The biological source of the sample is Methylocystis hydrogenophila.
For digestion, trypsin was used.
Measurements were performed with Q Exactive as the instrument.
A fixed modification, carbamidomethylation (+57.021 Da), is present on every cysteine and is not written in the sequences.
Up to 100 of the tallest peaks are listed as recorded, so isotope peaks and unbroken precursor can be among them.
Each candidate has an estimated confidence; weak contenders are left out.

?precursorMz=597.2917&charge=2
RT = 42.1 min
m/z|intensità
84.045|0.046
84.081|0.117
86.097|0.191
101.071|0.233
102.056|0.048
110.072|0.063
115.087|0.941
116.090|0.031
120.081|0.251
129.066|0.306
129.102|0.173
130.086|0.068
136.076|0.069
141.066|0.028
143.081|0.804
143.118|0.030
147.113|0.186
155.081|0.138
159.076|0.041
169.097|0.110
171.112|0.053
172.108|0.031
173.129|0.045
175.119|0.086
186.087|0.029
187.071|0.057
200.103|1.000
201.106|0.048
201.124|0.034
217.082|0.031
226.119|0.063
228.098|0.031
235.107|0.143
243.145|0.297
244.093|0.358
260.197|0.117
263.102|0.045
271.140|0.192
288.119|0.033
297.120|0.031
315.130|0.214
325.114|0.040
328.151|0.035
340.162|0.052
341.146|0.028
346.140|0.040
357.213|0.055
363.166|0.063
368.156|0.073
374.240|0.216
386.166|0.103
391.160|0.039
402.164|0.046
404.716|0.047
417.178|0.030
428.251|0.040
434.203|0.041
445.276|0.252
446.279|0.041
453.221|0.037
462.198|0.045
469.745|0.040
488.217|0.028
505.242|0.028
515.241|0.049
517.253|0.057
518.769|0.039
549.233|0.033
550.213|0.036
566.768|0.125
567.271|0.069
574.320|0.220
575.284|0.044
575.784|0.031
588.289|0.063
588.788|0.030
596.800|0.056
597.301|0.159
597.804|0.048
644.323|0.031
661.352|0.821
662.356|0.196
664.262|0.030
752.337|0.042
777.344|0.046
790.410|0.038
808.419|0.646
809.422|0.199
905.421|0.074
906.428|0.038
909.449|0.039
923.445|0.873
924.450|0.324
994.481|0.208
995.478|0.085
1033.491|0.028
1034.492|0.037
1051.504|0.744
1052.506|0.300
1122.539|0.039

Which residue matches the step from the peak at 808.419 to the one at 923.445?
The gap equals 115.026 and corresponds to aspartate (D), which has a residue mass of 115.027.

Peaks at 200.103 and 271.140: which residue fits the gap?
The gap equals 71.037 and corresponds to alanine (A), which has a residue mass of 71.037.

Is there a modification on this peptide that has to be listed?
None.

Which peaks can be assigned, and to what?
84.045: E-18 immonium, 84.081: K-17 immonium, 86.097: L/I immonium, 101.071: internal AG-28, 102.056: E immonium, 115.087: a2, 116.090: a2 isotope, 120.081: F immonium, 129.066: internal AG, 129.102: y1-18, 130.086: y1-17, 143.081: b2, 147.113: y1, 159.076: internal AD-28, 172.108: a3, 186.087: internal AN, 187.071: internal AD, 200.103: b3, 201.106: b3 isotope, 217.082: internal SE, 235.107: internal FS, 243.145: a4, 244.093: internal GAD, 260.197: y2, 263.102: internal DF, 271.140: b4, 288.119: internal SEA, 297.120: internal EAN-18, 315.130: internal EAN, 357.213: y3-17, 368.156: b5-18, 374.240: y3, 386.166: b5, 391.160: internal GADF, 402.164: internal SEAN, 404.716: y7^2+, 428.251: y4-17, 445.276: y4, 446.279: y4 isotope, 453.221: y8-18^2+, 517.253: y10-18^2+, 574.320: y5, 588.289: parent-18^2+, 588.788: parent-18^2+ isotope, 644.323: y6-17, 661.352: y6, 662.356: y6 isotope, 790.410: y7-18, 808.419: y7, 809.422: y7 isotope, 923.445: y8, 924.450: y8 isotope, 994.481: y9, 995.478: y9 isotope, 1033.491: y10-18, 1051.504: y10, 1052.506: y10 isotope, 1122.539: y11

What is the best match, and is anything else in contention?
AAGADFSEANLK (high, 99%)

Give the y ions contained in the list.
y1, y2, y3, y4, y5, y6, y7, y8, y9, y10 and y11.

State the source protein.
Pentapeptide repeat-containing protein (F7D13_14755, A0ABX6EN01, Methylocystis rosea), residues 199 to 210.

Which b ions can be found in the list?
b2, b3, b4 and b5.